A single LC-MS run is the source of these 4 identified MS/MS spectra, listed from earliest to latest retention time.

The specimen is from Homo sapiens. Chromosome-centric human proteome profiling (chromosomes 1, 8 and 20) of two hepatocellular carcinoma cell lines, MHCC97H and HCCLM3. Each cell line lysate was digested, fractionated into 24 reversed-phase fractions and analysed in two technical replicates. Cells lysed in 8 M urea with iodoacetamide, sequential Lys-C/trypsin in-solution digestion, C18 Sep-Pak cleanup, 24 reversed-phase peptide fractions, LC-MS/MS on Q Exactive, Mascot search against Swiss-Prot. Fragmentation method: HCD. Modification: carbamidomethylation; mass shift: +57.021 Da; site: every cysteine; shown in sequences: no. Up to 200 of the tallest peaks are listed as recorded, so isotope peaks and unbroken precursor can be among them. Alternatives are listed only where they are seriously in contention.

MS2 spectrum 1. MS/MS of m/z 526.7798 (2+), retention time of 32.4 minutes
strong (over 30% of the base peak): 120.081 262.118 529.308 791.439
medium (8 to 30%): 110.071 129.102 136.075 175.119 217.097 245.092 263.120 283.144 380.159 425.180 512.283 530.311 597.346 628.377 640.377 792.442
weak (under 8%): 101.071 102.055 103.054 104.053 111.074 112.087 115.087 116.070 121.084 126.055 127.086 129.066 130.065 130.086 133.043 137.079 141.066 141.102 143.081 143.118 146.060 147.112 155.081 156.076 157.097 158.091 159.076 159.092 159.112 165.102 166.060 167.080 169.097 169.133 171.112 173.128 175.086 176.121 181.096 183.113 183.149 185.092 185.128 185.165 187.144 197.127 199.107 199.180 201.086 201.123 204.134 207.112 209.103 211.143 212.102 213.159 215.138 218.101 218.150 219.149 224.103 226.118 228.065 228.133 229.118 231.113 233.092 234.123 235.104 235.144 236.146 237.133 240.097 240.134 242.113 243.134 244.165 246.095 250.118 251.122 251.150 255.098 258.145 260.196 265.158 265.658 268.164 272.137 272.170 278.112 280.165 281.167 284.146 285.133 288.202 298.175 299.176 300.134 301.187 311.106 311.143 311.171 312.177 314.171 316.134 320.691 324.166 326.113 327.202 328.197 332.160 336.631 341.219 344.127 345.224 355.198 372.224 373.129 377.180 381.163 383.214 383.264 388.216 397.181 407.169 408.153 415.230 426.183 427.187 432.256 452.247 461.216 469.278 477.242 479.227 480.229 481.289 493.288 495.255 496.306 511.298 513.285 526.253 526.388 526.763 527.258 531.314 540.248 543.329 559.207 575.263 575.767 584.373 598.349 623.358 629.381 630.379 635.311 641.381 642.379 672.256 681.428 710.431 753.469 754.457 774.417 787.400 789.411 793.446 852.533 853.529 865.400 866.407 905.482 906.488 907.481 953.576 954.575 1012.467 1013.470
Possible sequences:
1) FNYVPSGIR, probability 0.99
Formula: C49H73N13O13; Monoisotopic mass: 1051.5451 Da; Share of listed intensity explained: 62%
Peak identities: 112.087 (immonium R-NH3) | 120.081 (immonium F) | 121.084 (immonium F isotope) | 136.075 (immonium Y) | 137.079 (immonium Y isotope) | 143.118 (int(GI-CO)) | 157.097 (int(PS-CO)) | 158.091 (y1-NH3) | 167.080 (int(PS-H2O)) | 169.133 (int(VP-CO)) | 171.112 (int(GI)) | 175.119 (y1) | 176.121 (y1 isotope) | 185.092 (int(PS)) | 197.127 (int(VP)) | 224.103 (int(PSG-H2O)) | 234.123 (a2) | 240.134 (int(SGI-H2O)) | 242.113 (int(PSG)) | 245.092 (b2-NH3) | 246.095 (b2-NH3 isotope) | 250.118 (int(NY-CO)) | 251.122 (int(NY-CO) isotope) | 258.145 (int(SGI)) | 262.118 (b2) | 263.120 (b2 isotope) | 265.158 (y5 2+) | 265.658 (y5 2+ isotope) | 278.112 (int(NY)) | 288.202 (y2) | 328.197 (y3-NH3) | 345.224 (y3) | 355.198 (int(PSGI)) | 377.180 (int(NYV)) | 397.181 (a3) | 407.169 (b3-H2O) | 408.153 (b3-NH3) | 415.230 (y4-NH3) | 425.180 (b3) | 426.183 (b3 isotope) | 427.187 (b3 2nd isotope) | 432.256 (y4) | 511.298 (y5-H2O) | 512.283 (y5-NH3) | 513.285 (y5-NH3 isotope) | 529.308 (y5) | 530.311 (y5 isotope) | 531.314 (y5 2nd isotope) | 628.377 (y6) | 629.381 (y6 isotope) | 630.379 (y6 2nd isotope) | 774.417 (y7-NH3) | 791.439 (y7) | 792.442 (y7 isotope) | 793.446 (y7 2nd isotope) | 905.482 (y8) | 906.488 (y8 isotope)

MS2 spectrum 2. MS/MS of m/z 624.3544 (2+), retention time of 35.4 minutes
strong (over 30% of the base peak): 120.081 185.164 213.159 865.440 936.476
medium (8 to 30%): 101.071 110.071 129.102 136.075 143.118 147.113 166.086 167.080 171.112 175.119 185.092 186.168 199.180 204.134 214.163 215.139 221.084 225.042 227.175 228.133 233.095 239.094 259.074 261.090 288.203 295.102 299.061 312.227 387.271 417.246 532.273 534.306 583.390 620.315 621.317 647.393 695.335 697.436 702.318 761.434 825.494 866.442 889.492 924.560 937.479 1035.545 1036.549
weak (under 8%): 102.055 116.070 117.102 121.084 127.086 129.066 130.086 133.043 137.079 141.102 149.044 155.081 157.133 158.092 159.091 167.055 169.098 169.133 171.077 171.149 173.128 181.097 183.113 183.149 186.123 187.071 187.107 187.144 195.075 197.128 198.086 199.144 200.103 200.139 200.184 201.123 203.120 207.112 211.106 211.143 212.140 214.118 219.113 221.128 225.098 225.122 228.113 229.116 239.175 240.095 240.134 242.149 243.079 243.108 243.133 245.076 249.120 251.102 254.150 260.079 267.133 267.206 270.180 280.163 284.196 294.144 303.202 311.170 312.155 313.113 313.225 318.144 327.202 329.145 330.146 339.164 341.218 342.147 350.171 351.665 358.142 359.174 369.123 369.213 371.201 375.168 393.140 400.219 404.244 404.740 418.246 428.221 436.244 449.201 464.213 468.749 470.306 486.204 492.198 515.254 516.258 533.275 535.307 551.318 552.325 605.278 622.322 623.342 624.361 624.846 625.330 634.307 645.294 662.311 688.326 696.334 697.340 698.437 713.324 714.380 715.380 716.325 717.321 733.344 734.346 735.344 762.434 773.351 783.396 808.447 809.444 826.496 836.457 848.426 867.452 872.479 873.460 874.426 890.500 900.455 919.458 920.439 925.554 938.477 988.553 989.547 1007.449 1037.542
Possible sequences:
1) VLVAGLYDNVGK, probability 0.99
Formula: C57H94N14O17; Monoisotopic mass: 1246.6921 Da; Share of listed intensity explained: 38%
Peak identities: 129.102 (y1-H2O) | 130.086 (y1-NH3) | 136.075 (immonium Y) | 137.079 (immonium Y isotope) | 147.113 (y1) | 185.164 (a2) | 186.123 (y2-H2O) | 186.168 (a2 isotope) | 187.107 (y2-NH3) | 204.134 (y2) | 213.159 (b2) | 214.163 (b2 isotope) | 228.133 (int(VAG)) | 242.149 (int(AGL)) | 284.196 (int(LVA)) | 303.202 (y3) | 312.227 (b3) | 329.145 (int(DNV)) | 339.164 (y6-H2O 2+) | 341.218 (int(LVAG)) | 393.140 (int(YDN)) | 400.219 (y4-NH3) | 417.246 (y4) | 418.246 (y4 isotope) | 449.201 (int(GLYD)) | 532.273 (y5) | 533.275 (y5 isotope) | 695.335 (y6) | 696.334 (y6 isotope) | 697.340 (y6 2nd isotope) | 865.440 (y8) | 866.442 (y8 isotope) | 867.452 (y8 2nd isotope) | 919.458 (y9-NH3) | 936.476 (y9) | 937.479 (y9 isotope) | 938.477 (y9 2nd isotope) | 1035.545 (y10) | 1036.549 (y10 isotope)
Probably mixed in: EMVQNLM[Oxidation]VLR [z=2] - 175.119 (y1) | 261.090 (b2) | 288.203 (y2) | 387.271 (y3) | 534.306 (y4) | 647.393 (y5) | 761.434 (y6) | 889.492 (y7) | 988.553 (y8)

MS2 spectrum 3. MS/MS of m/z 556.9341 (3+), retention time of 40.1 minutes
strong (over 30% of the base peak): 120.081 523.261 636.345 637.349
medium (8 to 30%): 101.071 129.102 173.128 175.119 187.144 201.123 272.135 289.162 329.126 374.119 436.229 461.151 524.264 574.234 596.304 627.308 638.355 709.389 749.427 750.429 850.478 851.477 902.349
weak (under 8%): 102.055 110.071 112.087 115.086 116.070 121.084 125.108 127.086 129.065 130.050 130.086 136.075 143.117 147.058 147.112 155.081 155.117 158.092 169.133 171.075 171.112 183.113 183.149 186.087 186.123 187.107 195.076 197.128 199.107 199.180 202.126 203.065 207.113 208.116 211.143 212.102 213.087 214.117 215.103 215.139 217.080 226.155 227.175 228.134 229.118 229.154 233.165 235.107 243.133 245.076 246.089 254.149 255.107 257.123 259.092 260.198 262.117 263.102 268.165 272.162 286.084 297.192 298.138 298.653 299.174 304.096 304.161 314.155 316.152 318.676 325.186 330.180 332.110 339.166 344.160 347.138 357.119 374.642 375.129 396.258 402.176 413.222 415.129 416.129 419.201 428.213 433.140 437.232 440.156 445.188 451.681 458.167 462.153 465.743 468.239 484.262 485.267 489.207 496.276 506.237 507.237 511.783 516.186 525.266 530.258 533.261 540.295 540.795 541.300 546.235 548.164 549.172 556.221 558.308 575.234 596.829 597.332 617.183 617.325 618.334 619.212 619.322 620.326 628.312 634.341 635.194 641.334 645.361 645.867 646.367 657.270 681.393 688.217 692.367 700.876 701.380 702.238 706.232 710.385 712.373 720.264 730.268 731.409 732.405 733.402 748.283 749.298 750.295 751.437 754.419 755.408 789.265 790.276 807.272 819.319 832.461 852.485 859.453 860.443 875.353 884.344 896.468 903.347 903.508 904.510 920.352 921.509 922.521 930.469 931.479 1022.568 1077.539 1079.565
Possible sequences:
1) [Carbamyl]-LSDEEMATILSFNR, probability 0.99
Formula: C70H113N19O26S; Monoisotopic mass: 1667.7825 Da; Share of listed intensity explained: 61%
Peak identities: 102.055 (immonium E) | 112.087 (immonium R-NH3) | 120.081 (immonium F) | 121.084 (immonium F isotope) | 129.102 (a1) | 158.092 (y1-NH3) | 173.128 (int(LS-CO)) | 175.119 (y1) | 183.113 (int(LS-H2O)) | 187.144 (int(TI-CO)) | 197.128 (int(TI-H2O)) | 199.180 (int(IL-CO)) | 201.123 (int(LS)) | 202.126 (int(LS) isotope) | 203.065 (int(SD)) | 207.113 (int(SF-CO)) | 208.116 (int(SF-CO) isotope) | 215.139 (int(TI)) | 217.080 (int(DE-CO)) | 227.175 (int(IL)) | 235.107 (int(SF)) | 245.076 (int(DE)) | 259.092 (int(EE)) | 262.117 (int(FN)) | 272.135 (y2-NH3) | 289.162 (y2) | 318.676 (y5 2+) | 332.110 (int(SDE)) | 374.119 (int(DEE)) | 419.201 (y3-NH3) | 436.229 (y3) | 437.232 (y3 isotope) | 461.151 (int(SDEE)) | 462.153 (int(SDEE) isotope) | 506.237 (y4-NH3) | 507.237 (y4-NH3 isotope) | 523.261 (y4) | 524.264 (y4 isotope) | 525.266 (y4 2nd isotope) | 618.334 (y5-H2O) | 619.322 (y5-NH3) | 620.326 (y5-NH3 isotope) | 636.345 (y5) | 637.349 (y5 isotope) | 638.355 (y5 2nd isotope) | 730.268 (b6-H2O) | 731.409 (y6-H2O) | 732.405 (y6-NH3) | 748.283 (b6) | 749.427 (y6) | 750.429 (y6 isotope) | 751.437 (y6 2nd isotope) | 819.319 (b7) | 832.461 (y7-H2O) | 850.478 (y7) | 851.477 (y7 isotope) | 852.485 (y7 2nd isotope) | 902.349 (b8-H2O) | 903.347 (b8-H2O isotope) | 903.508 (y8-H2O) | 904.510 (y8-H2O isotope) | 921.509 (y8) | 922.521 (y8 isotope)
Probably mixed in: AGQQGLSVAFDLATHR [z=3] - 129.065 (b2) | 257.123 (b3) | 413.222 (y3) | 484.262 (y4) | 712.373 (y6)

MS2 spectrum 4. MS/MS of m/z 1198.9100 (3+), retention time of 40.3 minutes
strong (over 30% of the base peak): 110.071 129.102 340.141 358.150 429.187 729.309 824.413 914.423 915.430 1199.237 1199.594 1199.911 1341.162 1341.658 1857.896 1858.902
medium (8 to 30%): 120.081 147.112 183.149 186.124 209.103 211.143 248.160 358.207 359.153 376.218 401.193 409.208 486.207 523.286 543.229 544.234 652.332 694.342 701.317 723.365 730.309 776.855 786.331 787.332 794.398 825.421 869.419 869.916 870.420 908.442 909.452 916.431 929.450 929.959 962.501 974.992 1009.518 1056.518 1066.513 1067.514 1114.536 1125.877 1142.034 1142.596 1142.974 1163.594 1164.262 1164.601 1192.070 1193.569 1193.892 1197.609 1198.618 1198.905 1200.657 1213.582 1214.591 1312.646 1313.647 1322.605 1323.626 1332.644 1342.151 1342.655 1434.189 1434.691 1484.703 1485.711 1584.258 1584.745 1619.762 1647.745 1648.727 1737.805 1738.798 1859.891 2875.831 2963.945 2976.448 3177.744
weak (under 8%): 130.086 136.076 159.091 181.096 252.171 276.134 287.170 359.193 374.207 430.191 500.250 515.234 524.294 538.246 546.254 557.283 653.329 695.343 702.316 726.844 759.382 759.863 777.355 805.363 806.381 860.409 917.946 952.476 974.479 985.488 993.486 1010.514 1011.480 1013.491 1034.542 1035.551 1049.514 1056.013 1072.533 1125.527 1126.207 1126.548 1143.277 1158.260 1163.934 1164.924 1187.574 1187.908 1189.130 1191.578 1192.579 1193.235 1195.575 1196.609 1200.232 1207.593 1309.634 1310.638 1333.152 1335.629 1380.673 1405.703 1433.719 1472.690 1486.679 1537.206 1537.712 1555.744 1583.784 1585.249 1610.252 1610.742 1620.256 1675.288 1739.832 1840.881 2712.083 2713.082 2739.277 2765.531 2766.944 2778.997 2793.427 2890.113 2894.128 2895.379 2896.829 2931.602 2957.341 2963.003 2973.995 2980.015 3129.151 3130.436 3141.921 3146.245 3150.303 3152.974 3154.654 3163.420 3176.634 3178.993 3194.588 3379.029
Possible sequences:
1) GYHAGGWGKPPVDETGKPLYGDVFGTNAAEFQTK, probability 0.99
Formula: C164H236N42O50; Monoisotopic mass: 3593.7215 Da; Share of listed intensity explained: 65%
Peak identities: 110.071 (immonium H) | 120.081 (immonium F) | 129.102 (y1-H2O) | 130.086 (y1-NH3) | 136.076 (immonium Y) | 147.112 (y1) | 159.091 (immonium W) | 183.149 (int(PL-CO)) | 186.124 (int(GK)) | 209.103 (int(HA)) | 211.143 (int(PL)) | 248.160 (y2) | 276.134 (int(FQ)) | 287.170 (int(TGK)) | 340.141 (b3-H2O) | 358.150 (b3) | 358.207 (y3-H2O) | 359.153 (b3 isotope) | 359.193 (y3-NH3) | 374.207 (int(PLY)) | 376.218 (y3) | 401.193 (a4) | 409.208 (int(PPVD)) | 429.187 (b4) | 430.191 (b4 isotope) | 486.207 (b5) | 515.234 (a6) | 523.286 (y4) | 524.294 (y4 isotope) | 538.246 (int(PPVDE)) | 543.229 (b6) | 544.234 (b6 isotope) | 546.254 (b11-NH3 2+) | 652.332 (y5) | 701.317 (a7) | 702.316 (a7 isotope) | 723.365 (y6) | 729.309 (b7) | 730.309 (b7 isotope) | 776.855 (b15 2+) | 777.355 (b15 2+ isotope) | 786.331 (b8) | 787.332 (b8 isotope) | 794.398 (y7) | 805.363 (b16 2+) | 860.409 (b17-H2O 2+) | 869.419 (b17 2+) | 869.916 (b17 2+ isotope) | 870.420 (b17 2+ 2nd isotope) | 908.442 (y8) | 909.452 (y8 isotope) | 914.423 (b9) | 915.430 (b9 isotope) | 916.431 (b9 2nd isotope) | 917.946 (b18 2+) | 929.450 (y17 2+) | 929.959 (y17 2+ isotope) | 974.479 (b19 2+) | 993.486 (y18 2+) | 1011.480 (b10) | 1013.491 (y19-NH3 2+) | 1056.013 (b20 2+) | 1056.518 (b20 2+ isotope) | 1066.513 (y10) | 1067.514 (y10 isotope) | 1072.533 (y20 2+) | 1142.034 (b22 2+) | 1191.578 (b23 2+) | 1192.070 (b23 2+ isotope) | 1192.579 (b23 2+ 2nd isotope) | 1193.235 (p-NH3 3+) | 1193.569 (p-NH3 3+ isotope) | 1195.575 (y11-H2O) | 1198.905 (p 3+) | 1199.237 (p 3+ isotope) | 1207.593 (b12) | 1213.582 (y11) | 1214.591 (y11 isotope) | 1312.646 (y12) | 1313.647 (y12 isotope) | 1322.605 (b13) | 1332.644 (y25-NH3 2+) | 1333.152 (y25-NH3 2+ isotope) | 1335.629 (b26-NH3 2+) | 1341.162 (y25 2+) | 1341.658 (y25 2+ isotope) | 1342.151 (y25 2+ 2nd isotope) | 1342.655 (y25 2+ 3rd isotope) | 1433.719 (y27 2+) | 1484.703 (y14) | 1485.711 (y14 isotope) | 1583.784 (y30 2+) | 1610.252 (b31 2+) | 1610.742 (b31 2+ isotope) | 1647.745 (y15) | 1737.805 (b17) | 1738.798 (b17 isotope) | 1840.881 (y17-NH3) | 1857.896 (y17) | 1858.902 (y17 isotope) | 1859.891 (y17 2nd isotope)